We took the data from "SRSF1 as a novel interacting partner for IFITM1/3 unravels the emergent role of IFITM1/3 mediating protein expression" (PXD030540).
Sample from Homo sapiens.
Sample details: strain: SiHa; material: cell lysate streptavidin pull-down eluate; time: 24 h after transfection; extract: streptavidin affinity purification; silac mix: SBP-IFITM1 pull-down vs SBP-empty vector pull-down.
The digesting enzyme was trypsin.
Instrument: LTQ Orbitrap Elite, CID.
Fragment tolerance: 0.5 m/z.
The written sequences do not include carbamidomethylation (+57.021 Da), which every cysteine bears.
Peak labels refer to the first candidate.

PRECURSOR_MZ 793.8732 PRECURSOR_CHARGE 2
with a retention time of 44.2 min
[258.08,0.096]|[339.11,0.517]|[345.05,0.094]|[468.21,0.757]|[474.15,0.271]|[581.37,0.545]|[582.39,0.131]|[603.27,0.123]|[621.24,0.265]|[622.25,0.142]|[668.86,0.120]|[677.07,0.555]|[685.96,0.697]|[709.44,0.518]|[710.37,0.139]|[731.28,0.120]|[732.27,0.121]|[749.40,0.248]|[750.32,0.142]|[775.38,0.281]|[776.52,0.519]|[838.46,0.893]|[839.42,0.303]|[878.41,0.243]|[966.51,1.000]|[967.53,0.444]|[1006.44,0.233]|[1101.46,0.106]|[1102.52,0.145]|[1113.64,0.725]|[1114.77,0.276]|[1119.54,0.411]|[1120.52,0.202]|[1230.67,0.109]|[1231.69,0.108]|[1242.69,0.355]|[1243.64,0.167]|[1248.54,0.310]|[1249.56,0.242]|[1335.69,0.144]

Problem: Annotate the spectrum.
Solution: y3 339.11, b3 345.05, y4 468.21, b4 474.15, y5 581.37, y5 M+1 582.39, b5-H2O 603.27, b5 621.24, b5 M+1 622.25, y11++ 685.96, y6 709.44, y6 M+1 710.37, b6-H2O 731.28, b6-NH3 732.27, b6 749.40, b6 M+1 750.32, y7 838.46, y7 M+1 839.42, b7 878.41, y8 966.51, y8 M+1 967.53, b8 1006.44, b9-H2O 1101.46, b9-NH3 1102.52, y9 1113.64, y9 M+1 1114.77, b9 1119.54, b9 M+1 1120.52, y10 1242.69, y10 M+1 1243.64, b10 1248.54, b10 M+1 1249.56, b11 1335.69

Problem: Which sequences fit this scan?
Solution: SEQEFQEQLESAR[Label:13C(6)] 0.99

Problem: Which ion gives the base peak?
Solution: m/z 966.51 corresponds to y8, i.e. the last 8 residues (QEQLESAR), charge 1+.